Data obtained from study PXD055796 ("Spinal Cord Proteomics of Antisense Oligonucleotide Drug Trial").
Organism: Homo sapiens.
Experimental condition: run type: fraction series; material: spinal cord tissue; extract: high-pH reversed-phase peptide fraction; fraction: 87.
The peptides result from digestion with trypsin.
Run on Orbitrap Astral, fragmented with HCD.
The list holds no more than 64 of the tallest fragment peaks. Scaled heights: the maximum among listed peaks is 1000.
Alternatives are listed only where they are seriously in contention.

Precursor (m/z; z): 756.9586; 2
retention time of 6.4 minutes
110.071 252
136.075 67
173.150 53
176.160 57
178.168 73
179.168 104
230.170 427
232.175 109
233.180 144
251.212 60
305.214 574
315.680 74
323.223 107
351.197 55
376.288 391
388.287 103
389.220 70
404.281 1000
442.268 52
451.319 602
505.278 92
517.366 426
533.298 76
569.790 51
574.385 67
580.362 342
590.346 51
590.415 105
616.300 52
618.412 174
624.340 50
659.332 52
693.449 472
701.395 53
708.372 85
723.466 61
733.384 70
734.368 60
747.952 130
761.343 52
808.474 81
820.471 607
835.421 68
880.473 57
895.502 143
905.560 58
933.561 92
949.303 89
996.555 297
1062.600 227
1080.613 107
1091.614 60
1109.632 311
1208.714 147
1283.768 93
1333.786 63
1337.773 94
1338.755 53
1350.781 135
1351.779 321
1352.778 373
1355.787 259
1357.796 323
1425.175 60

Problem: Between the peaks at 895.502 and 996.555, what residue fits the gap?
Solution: They sit 101.053 apart, and that matches threonine (T) (residue mass 101.048).

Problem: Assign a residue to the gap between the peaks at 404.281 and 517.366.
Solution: Gap of 113.085 observed, consistent with residue mass 113.084 for leucine or isoleucine (L/I).

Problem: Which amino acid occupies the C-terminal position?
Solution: Lysine [K].

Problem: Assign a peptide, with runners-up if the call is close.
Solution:
1) [+304.2071]-VLTSDIEK[+304.2071] | confident, 99%

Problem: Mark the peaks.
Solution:
404.281 b(1)
820.471 b(5)
451.319 y(1)
305.214 intact tag
693.449 y(3)
517.366 b(2)
376.288 a(1)
580.362 y(2)
1109.632 y(7)
996.555 y(6)
1062.600 b(7)
618.412 b(3)
895.502 y(5)
747.952 prec-H2O(2+)
590.415 a(3)
933.561 b(6)
808.474 y(4)
1091.614 y(7)-H2O
905.560 a(6)